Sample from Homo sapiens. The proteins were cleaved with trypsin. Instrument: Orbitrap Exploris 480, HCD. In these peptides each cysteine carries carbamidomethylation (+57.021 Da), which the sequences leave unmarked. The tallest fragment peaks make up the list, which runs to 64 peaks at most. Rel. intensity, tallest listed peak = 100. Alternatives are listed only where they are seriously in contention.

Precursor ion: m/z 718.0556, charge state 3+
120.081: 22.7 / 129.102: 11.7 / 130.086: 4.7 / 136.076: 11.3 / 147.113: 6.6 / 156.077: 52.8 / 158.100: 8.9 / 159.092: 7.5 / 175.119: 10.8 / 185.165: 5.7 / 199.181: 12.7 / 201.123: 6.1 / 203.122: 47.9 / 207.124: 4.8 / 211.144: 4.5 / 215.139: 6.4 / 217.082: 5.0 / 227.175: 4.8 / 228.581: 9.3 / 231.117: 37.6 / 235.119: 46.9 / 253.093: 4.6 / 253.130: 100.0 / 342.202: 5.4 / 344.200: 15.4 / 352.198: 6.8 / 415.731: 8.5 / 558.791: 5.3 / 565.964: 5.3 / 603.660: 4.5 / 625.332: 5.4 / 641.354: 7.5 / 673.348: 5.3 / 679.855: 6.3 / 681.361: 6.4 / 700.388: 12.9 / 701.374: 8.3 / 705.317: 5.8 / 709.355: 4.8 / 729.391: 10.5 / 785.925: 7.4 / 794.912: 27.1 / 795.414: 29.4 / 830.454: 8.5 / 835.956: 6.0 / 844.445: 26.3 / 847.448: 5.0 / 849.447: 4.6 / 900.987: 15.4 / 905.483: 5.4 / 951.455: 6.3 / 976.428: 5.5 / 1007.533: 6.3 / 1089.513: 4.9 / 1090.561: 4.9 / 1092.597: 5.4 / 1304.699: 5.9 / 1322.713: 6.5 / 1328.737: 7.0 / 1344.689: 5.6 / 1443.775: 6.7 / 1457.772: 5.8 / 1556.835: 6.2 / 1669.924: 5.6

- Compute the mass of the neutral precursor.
  2151.145 Da, obtained as 3 × (m/z − 1.00728).

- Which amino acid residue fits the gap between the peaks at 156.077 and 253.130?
  A gap of 97.053 fits proline (P), residue mass 97.053.

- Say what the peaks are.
  156.077 = y1 | 199.181 = II-CO internal | 203.122 = a2 | 215.139 = TL internal | 227.175 = II internal | 231.117 = b2 | 235.119 = y2-H2O | 253.093 = DH internal | 253.130 = y2 | 342.202 = IID internal | 344.200 = b3 | 352.198 = y3 | 415.731 = y7++ | 603.660 = y16+++ | 641.354 = y17+++ | 794.912 = b14++ | 795.414 = b14++ iso1 | 830.454 = y7 | 844.445 = b15++ | 900.987 = b16++ | 1007.533 = b9 | 1304.699 = b12-H2O | 1322.713 = b12

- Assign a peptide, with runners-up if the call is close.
  MVIIDHGLQTLTHEVIVPH
Confidence in the match: 99%